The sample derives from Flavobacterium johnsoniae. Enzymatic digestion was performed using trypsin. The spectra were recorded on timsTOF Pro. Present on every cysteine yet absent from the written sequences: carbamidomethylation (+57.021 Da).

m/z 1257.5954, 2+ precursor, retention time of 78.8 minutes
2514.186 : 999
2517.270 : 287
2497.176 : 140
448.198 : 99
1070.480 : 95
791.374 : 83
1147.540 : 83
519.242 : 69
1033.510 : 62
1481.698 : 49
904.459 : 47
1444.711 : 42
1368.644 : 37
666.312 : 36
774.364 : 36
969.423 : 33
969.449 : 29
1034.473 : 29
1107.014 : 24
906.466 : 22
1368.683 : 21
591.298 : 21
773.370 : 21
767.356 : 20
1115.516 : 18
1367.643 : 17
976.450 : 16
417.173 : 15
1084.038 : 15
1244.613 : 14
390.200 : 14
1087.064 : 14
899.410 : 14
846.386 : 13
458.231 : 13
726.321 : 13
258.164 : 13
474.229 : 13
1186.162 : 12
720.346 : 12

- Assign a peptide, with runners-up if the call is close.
  - VWFADTALENPTVTAMTFAN[Deamidated]GEK (prob. 90%)

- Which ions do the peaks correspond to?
  448.198  y4
519.242  y5
666.312  y6
767.356  y7
969.423  y9
1070.480  y10
1367.643  y13
1481.698  y14
720.346  b6
791.374  b7
904.459  b8
1033.510  b9
1147.540  b10
1244.613  b11
1444.711  b13
773.370  b7-H2O
258.164  a2
2514.186  parent